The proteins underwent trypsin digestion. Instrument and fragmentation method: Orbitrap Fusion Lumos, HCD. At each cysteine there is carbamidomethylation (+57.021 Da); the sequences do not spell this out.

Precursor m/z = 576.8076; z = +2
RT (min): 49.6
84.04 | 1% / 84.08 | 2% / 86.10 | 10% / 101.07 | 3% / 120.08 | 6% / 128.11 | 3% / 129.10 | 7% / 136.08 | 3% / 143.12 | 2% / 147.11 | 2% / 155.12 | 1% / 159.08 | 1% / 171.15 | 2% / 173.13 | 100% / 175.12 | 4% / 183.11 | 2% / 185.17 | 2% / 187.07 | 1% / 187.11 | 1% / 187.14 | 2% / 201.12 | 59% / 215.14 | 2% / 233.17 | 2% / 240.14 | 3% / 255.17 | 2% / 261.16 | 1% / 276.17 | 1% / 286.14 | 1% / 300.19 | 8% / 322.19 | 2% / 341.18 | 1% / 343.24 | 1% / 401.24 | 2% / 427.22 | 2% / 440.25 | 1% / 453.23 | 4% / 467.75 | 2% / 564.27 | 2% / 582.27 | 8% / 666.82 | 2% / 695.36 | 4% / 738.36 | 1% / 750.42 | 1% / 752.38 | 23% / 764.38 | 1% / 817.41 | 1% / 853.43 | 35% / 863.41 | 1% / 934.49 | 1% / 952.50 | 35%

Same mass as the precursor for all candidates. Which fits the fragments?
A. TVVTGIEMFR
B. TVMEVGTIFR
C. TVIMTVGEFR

Choice A (TVVTGIEMFR). Compare the matched b and y ions: 12 for A, 4 for B and 4 for C.

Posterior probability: 99%
Peak labels:
- immonium E-H2O, 84.04
- immonium L/I, 86.10
- immonium F, 120.08
- TG internal, 159.08
- a2, 173.13
- y1, 175.12
- b2-H2O, 183.11
- b2, 201.12
- b3, 300.19
- y2, 322.19
- b4, 401.24
- y7^2, 427.22
- b5-H2O, 440.25
- y3, 453.23
- y8-H2O^2, 467.75
- y4-H2O, 564.27
- y4, 582.27
- y5, 695.36
- y6, 752.38
- y7, 853.43
- y8-H2O, 934.49
- y8, 952.50